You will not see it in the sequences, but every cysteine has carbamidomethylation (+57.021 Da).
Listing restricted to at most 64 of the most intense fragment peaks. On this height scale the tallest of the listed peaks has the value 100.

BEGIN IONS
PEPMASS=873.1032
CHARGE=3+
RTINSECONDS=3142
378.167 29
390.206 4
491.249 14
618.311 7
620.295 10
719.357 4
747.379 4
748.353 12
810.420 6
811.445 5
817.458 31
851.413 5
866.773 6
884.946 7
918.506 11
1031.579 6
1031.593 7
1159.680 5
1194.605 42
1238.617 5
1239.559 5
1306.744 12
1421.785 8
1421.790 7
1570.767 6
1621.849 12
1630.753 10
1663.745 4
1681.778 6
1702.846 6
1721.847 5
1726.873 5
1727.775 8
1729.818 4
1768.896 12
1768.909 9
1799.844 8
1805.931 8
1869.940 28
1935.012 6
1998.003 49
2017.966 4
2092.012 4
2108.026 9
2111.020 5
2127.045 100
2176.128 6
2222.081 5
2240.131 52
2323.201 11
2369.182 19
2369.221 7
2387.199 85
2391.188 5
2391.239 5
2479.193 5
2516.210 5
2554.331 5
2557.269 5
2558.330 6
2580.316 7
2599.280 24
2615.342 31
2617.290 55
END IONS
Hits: {"TEFLEQTM(ox)AEDFKLTPFNQLAK": "very strong, 99%"}
Modified residues: oxidation on M8; Molecular formula: C118H181N27O38S; Calculated monoisotopic mass: 2616.2782 Da; Precursor error: +3.7 ppm; Share of listed intensity explained: 67%; Cleavages seen: 14 of 21; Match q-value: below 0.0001; From protein: Uncharacterized protein (D1632_12245, A0A3M7L6N4); Location: 172-193
Matched peaks:
y7: 817.458
y8 +T: 918.506
y9 +L: 1031.593
y10 +K: 1159.680
y11 +F: 1306.744
y12 +D: 1421.785
y14 +AE: 1621.849
y14^2: 811.445
y15 +M(ox): 1768.896
y15^2: 884.946
y16 +T: 1869.940
y17 +Q: 1998.003
y18 +E: 2127.045
y19 +L: 2240.131
y19^3: 747.379
y20 +F: 2387.199
y21 +E: 2516.210
b3 +TEF: 378.167
b4 +L: 491.249
b5 +E: 620.295
b6 +Q: 748.353
y19-64: 2176.128
y20-64: 2323.201
y20-18: 2369.182
b14-18: 1681.778
precursor: 2617.290
internal-EFL: 390.206

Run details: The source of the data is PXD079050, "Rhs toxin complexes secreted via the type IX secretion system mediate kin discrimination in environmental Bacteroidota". Taxonomy: Chryseobacterium nematophagum. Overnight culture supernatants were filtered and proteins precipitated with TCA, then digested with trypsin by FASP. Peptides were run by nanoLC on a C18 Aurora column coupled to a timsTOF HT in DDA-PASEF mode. Experimental condition: material: culture supernatant (secreted proteins); time: overnight culture; extract: TCA precipitation. Proteins were subjected to digestion with trypsin. The instrument used was timsTOF HT.